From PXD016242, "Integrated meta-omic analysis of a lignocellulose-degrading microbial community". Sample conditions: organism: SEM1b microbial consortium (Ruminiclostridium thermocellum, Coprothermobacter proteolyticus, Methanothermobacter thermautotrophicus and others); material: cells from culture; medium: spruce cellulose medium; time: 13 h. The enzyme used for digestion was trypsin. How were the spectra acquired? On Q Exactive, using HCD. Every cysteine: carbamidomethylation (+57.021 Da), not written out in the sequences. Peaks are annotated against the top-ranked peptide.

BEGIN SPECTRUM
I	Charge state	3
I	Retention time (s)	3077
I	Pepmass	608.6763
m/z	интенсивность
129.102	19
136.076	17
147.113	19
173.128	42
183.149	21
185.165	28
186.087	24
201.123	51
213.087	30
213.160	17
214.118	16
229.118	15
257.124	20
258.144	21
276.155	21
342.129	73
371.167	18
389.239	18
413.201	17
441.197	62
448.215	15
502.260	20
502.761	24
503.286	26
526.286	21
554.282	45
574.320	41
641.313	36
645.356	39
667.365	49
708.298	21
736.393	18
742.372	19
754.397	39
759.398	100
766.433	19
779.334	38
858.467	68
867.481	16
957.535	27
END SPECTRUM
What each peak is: 129.102 (y1-H2O); 147.113 (y1); 173.128 (a2); 185.165 (int(VL-CO)); 186.087 (int(NA)); 201.123 (b2); 213.087 (int(PD)); 213.160 (int(VL)); 214.118 (int(VN)); 229.118 (int(EV)); 257.124 (int(NAA)); 258.144 (y2-H2O); 276.155 (y2); 342.129 (int(PDE)); 371.167 (int(NAAN)); 389.239 (y3); 413.201 (b4); 441.197 (int(PDEV)); 503.286 (y4); 554.282 (int(PDEVL)); 574.320 (y5); 641.313 (b6); 645.356 (y6); 667.365 (int(PDEVLL)); 736.393 (b7-H2O); 742.372 (y7-NH3); 754.397 (b7); 759.398 (y7); 858.467 (y8); 867.481 (b8); 957.535 (y9)
Proposed peptide: LSPDEVLLVVNAANIEK
Posterior probability: 99%
Mods: none | Intensity explained: 84% | Organism: Coprothermobacter proteolyticus | Neutral mass: 1823.007 Da | Stretches of unproven order: L1-S2, P3-D4, E5-V6